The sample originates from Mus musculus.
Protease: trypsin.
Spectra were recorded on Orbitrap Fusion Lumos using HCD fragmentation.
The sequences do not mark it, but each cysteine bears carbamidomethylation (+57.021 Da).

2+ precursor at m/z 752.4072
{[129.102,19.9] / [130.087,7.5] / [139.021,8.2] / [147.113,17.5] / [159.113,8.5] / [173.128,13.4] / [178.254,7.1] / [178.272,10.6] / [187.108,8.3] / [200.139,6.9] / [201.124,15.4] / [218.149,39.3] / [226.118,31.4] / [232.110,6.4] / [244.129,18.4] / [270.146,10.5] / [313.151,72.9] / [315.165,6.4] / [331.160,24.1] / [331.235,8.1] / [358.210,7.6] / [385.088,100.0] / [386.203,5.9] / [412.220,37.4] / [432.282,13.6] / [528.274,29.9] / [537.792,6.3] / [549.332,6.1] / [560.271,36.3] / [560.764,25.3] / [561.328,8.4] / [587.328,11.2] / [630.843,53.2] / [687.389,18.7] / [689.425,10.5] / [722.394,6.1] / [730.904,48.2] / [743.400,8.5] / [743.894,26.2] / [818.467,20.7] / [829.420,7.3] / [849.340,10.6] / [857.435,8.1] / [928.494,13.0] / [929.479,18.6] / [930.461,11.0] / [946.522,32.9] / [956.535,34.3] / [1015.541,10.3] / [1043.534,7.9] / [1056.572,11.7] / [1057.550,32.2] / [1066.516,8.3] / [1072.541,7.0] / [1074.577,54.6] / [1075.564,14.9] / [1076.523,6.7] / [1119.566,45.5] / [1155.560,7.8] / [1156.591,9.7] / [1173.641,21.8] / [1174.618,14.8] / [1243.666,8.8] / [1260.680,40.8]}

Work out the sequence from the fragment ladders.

The neutral mass is 1502.800 Da for the 2+ precursor at m/z 752.4072.

y ladder, starting at 19.018 for water plus a proton, read from the C-terminus:
y1 147.113: +128.095 = K
y2 218.149: +71.036 = A
y3 331.235: +113.086 = L/I
y4 432.282: +101.047 = T
y5 561.328: +129.046 = E
y6 689.425: +128.097 = K
y7 818.467: +129.042 = E
y8 946.522: +128.055 = Q
y9 1074.577: +128.055 = Q
y10 1173.641: +99.064 = V
y11 1260.680: +87.039 = S
What remains between the final y ion and the whole peptide (MH+)? 243.13 = maybe D + K, or R + S; order not shown

b fragments, read from the N-terminus, starting with one proton (1.007):
b2 244.129: +243.122 = maybe D + K, or R + S; order not shown
b3 331.160: +87.031 = S
b(n) 1072.541: +741.381 = an unassigned stretch

From these steps alone: [243.122]SVQQEKETLAK. Each L may be isoleucine.

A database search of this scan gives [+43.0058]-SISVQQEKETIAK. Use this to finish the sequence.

243.122 = [+43.0058]-SI (calculated 243.122)
Total: 1502.794 Da calculated, 1502.800 Da from the precursor.

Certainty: 85%
Matched peaks:
  313.151 b3-H2O
  1074.577 y9
  630.843 y11++
  1260.680 y11
  218.149 y2
  412.220 b4-H2O
  946.522 y8
  1057.550 y9-NH3
  226.118 b2-H2O
  743.894 p-NH3++
  331.160 b3
  1173.641 y10
  818.467 y7
  129.102 y1-H2O
  687.389 y12++
  929.479 y8-NH3
  244.129 b2
  147.113 y1
  201.124 y2-NH3
  432.282 y4
  928.494 y8-H2O
  1056.572 y9-H2O
  587.328 y10++
  689.425 y6
  1243.666 y11-NH3
  159.113 int SV-CO
  743.400 p-H2O++
  561.328 y5
  187.108 int SV
  331.235 y3
  1155.560 b10-H2O
  130.087 y1-NH3
  1072.541 b9
  200.139 y2-H2O
  315.165 int SVQ
  537.792 y9++
  386.203 int QEK